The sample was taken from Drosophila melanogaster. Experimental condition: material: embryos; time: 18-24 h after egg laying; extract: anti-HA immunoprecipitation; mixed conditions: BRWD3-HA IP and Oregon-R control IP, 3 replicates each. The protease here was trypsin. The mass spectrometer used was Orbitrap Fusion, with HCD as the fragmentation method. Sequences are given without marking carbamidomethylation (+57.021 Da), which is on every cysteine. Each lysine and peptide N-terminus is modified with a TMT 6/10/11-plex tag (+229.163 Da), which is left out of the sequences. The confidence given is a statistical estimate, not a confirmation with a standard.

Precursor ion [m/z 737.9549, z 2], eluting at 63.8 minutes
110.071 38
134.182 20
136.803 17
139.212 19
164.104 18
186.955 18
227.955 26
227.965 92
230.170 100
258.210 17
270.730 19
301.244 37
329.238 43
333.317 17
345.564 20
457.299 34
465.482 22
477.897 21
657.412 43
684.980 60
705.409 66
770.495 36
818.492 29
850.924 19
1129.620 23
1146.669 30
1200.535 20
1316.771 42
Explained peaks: 705.409 y5, 818.492 y6 +L, 1146.669 y9 +QSL, 329.238 b1 +V, 457.299 b2 +Q, 657.412 b4 +SL, 770.495 b5 +L, 301.244 a1, 230.170 cleaved tag
First choice: VQSLLGGNTK (90%)
Elemental formula: C59[13C]8H117N15[15N]2O19 | Precursor error: +2.2 ppm | Share of listed intensity explained: 44% | Bond coverage: 4 of 9 | Residues whose order the peaks leave open: S3-L4, G6-K10